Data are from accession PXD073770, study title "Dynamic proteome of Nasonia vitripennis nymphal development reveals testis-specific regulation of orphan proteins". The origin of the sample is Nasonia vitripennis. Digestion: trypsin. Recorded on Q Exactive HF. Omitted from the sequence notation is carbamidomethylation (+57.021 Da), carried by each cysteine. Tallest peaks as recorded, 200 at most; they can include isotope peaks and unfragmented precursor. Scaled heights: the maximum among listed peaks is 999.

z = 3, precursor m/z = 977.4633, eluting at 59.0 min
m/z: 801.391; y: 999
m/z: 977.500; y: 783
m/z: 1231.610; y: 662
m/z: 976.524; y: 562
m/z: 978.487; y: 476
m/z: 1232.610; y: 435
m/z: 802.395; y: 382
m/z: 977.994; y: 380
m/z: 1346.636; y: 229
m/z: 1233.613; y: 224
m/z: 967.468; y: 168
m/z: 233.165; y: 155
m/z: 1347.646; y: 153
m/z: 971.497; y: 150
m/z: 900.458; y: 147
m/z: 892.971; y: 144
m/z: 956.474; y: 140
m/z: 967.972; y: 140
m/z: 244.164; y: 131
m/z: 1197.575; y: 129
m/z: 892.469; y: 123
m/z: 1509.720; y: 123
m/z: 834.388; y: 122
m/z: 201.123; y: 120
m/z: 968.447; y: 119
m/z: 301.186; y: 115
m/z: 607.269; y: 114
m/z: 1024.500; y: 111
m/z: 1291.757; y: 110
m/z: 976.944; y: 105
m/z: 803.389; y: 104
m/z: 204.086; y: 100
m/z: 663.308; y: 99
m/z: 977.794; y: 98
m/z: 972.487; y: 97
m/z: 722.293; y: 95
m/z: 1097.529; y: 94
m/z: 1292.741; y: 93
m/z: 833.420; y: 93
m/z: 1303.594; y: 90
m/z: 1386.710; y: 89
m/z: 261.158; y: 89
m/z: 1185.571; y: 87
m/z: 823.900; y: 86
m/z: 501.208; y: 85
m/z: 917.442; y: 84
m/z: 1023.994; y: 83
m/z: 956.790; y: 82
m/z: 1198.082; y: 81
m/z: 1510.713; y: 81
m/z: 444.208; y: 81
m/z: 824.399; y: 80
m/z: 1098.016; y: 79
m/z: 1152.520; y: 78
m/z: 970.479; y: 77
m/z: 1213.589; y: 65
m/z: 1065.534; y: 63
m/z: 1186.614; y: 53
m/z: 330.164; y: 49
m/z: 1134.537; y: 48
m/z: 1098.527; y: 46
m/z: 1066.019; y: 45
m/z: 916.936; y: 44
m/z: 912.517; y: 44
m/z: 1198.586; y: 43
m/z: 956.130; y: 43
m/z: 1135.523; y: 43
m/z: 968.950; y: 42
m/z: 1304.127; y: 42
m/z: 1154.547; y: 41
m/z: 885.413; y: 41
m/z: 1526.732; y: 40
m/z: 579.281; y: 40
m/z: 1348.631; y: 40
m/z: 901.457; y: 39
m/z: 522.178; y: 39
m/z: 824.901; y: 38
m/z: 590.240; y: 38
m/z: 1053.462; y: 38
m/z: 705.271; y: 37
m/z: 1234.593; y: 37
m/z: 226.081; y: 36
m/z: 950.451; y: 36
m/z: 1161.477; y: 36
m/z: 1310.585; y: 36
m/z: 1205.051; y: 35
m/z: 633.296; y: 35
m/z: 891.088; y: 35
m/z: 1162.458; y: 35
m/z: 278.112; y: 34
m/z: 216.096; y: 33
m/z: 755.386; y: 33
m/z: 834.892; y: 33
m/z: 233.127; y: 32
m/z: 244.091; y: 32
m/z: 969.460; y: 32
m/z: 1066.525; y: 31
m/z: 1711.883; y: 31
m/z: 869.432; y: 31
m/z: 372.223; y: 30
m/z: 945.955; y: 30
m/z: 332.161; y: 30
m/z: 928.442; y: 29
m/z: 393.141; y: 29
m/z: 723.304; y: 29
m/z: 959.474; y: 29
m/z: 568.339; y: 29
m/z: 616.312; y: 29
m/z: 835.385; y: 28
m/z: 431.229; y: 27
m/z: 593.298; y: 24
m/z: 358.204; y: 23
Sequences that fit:
#1 FLEM[+15.9949]SLM[+15.9949]LTADHGPAVSGAHNTIVCAR: probable
Monoisotopic mass: 2929.3885 Da; Precursor error: -7.0 ppm; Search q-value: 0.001; Protein's organism: Nasonia vitripennis; Precursor neutral mass: 2929.368 Da; Order taken from the database: E3-M4, S5-L6, T9-D11, G13-V16, G18-A19, N21-I23, V24-R27
Peak labels:
233.165  a2
261.158  b2
593.298  y11++
755.386  y15++
823.900  y16++
824.399  y16++ iso1
824.901  y16++ iso2
833.420  y7
916.936  b17++
917.442  b17++ iso1
928.442  y26+++
956.130  parent-CH4SO+++
967.468  y19++
967.972  y19++ iso1
970.479  y8
1023.994  y20++
1024.500  y20++ iso1
1097.529  y21++
1098.016  b21-NH3++
1098.527  b21-NH3++ iso1
1185.571  y11
1197.575  y23++
1198.082  y23++ iso1
1198.586  y23++ iso2
1205.051  b23-NH3++
1213.589  b23++
1509.720  y15
1510.713  y15 iso1